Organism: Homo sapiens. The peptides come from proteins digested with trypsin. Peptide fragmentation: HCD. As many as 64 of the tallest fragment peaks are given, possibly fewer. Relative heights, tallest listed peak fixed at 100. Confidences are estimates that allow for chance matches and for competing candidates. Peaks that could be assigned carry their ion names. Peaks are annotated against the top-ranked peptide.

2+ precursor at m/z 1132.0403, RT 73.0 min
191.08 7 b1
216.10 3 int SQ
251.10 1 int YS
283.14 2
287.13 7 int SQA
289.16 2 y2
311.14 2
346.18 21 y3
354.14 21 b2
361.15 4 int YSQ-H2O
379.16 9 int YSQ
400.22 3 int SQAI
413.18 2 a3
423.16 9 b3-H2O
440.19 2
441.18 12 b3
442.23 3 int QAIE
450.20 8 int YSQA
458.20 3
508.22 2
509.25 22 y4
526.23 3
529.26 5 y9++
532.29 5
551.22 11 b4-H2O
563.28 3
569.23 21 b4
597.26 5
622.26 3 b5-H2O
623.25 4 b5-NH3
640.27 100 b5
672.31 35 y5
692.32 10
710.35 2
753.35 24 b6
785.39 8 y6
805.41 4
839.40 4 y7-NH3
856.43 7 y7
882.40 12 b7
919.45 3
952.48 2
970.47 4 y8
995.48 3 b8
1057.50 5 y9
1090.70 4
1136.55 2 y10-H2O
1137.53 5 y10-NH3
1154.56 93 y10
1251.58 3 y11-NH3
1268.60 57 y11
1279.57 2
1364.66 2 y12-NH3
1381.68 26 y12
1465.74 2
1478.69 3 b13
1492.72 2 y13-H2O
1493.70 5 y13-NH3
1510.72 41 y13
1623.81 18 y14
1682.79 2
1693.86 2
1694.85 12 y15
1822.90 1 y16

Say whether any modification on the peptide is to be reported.
Yes; carbamylation on the N-terminus.

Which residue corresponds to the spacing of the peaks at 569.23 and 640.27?
Subtraction gives 71.04, which matches the residue mass of alanine (A) (71.04).

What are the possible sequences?
(+43.01)-FYSQAIELNPSNAIYYGNR
Assignment confidence: 0.99
Alternatives: -

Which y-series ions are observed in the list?
y2, y3, y4, y5, y6, y7, y8, y9, y10, y11, y12, y13, y14, y15 and y16.

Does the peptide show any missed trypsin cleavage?
No missed sites.

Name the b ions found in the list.
b1, b2, b3, b4, b5, b6, b7, b8 and b13.

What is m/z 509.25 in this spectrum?
That's y4 at m/z 509.25, in other words the last 4 residues (YGNR), charge 1+.